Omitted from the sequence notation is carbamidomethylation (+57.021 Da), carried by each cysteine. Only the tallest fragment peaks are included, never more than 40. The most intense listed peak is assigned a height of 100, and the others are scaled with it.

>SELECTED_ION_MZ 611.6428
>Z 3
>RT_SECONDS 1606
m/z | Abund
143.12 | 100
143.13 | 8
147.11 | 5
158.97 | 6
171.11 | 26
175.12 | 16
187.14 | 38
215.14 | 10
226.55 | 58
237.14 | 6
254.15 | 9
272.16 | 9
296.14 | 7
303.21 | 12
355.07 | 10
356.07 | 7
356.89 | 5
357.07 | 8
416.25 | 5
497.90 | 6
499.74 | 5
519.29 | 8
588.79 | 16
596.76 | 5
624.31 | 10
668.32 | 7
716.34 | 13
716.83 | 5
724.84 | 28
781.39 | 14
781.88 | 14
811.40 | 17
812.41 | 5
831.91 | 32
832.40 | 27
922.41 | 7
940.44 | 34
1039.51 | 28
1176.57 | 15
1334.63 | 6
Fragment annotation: 175.12 y1 +R, 303.21 y2 +K, 519.29 y4 +SE, 811.40 y6 +YE, 940.44 y7 +E, 1039.51 y8 +V, 1176.57 y9 +H, 588.79 y9(2+), 624.31 y10(2+) +A, 1334.63 y11 +S, 724.84 y12(2+) +N, 781.39 y13(2+) +I, 831.91 y14(2+) +T, 171.11 b2 +GI, 272.16 b3 +T, 254.15 b3-H2O, 143.12 a2, 187.14 IT-CO internal, 215.14 IT internal, 237.14 HV internal
Best candidate: GITINSAHVEYESEKR - 0.99
Molecular formula: C78H125N23O28
Calculated monoisotopic mass: 1831.9064 Da
Matched intensity: 67%
Observed mass: 1831.907 Da
Order not fixed by the main ion series: G1-I2, Y11-E12, S13-E14

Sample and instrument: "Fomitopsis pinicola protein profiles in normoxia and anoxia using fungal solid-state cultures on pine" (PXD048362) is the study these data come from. Material from Fomitopsis pinicola was analysed. Protease: trypsin. Spectra were acquired on Orbitrap Exploris 480.